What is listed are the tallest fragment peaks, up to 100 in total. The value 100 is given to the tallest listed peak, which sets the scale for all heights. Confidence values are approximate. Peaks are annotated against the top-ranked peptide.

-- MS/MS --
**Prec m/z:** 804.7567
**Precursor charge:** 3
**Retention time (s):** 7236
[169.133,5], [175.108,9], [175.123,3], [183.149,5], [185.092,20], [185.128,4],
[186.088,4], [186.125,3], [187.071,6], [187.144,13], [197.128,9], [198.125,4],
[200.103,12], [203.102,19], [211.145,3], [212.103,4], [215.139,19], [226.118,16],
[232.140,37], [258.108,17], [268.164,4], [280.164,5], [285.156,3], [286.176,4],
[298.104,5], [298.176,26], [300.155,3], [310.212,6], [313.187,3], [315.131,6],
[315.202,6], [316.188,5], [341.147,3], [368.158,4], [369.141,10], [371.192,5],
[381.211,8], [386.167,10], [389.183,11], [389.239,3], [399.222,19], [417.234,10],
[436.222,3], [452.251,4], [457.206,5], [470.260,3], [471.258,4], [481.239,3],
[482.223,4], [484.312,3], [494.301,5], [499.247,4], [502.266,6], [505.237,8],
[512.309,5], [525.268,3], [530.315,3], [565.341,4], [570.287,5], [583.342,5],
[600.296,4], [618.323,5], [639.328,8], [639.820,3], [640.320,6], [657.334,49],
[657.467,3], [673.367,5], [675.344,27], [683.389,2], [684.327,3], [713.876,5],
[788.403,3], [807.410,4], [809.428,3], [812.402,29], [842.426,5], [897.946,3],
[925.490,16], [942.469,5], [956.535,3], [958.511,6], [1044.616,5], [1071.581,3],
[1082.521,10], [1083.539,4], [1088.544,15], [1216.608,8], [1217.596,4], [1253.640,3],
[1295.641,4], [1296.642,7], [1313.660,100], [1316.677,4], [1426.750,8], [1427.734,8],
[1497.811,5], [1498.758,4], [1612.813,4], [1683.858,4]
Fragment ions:
- y2 +GR, 232.140
- y5 +SAD, 505.237
- y6 +L, 618.323
- y7 +G, 675.344
- y8 +H, 812.402
- y9 +L, 925.490
- y10 +Y, 1088.544
- y11 +Q, 1216.608
- y12 +P, 1313.660
- y12^2, 657.334
- y13 +L, 1426.750
- y13^2, 713.876
- y15 +DA, 1612.813
- y16 +A, 1683.858
- y16^2, 842.426
- b2 +TT, 203.102
- b3 +L, 316.188
- b4 +T, 417.234
- b5 +L, 530.315
- y11-17^2, 600.296
- y12-18, 1295.641
- y12-17, 1296.642
- y17-17^2, 897.946
- b2-18, 185.092
- b3-18, 298.176
- b4-18, 399.222
- b5-18, 512.309
- b6-18, 583.342
- a2, 175.108
- a4, 389.239
- int. LP-28, 183.149
- int. LA, 185.128
- int. AD, 187.071
- int. TL-28, 187.144
- int. TL-18, 197.128
- int. PQ-28, 198.125
- int. AQ, 200.103
- int. LP, 211.145
- int. TL, 215.139
- int. PQ, 226.118
- int. ADA, 258.108
- int. TLA-18, 268.164
- int. TLA, 286.176
- int. DAL, 300.155
- int. LAQ, 313.187
- int. QAD, 315.131
- int. ADAL, 371.192
- int. AQAD, 386.167
- int. PQY, 389.183
- int. LPQY, 502.266
- int. PQYLH, 639.328
Best candidate: TTLTLAQADALPQYLHGLSADGR
Reliability: near certain
Alternative assignments: none
Mods: none
Chemical formula: C105H170N30O35
Monoisotopic mass: 2411.2445 Da
Error: +1.6 ppm
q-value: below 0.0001
From protein: Threonylcarbamoyl-AMP synthase (Rmet_0507, Q1LR33)
Position in protein: 234-256
Organism: Cupriavidus metallidurans
Precursor neutral mass: 2411.248 Da

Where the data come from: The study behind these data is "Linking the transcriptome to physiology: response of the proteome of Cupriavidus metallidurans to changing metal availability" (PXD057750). The origin of the sample is Cupriavidus metallidurans CH34. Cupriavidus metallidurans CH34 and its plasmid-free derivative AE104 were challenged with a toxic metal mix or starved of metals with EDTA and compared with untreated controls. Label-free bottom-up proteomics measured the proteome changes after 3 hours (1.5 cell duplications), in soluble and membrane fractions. Sample details: medium: Tris-buffered mineral salt medium with sodium gluconate. Digestion enzyme: trypsin. Recorded with HCD fragmentation (instrument: Orbitrap Exploris 480).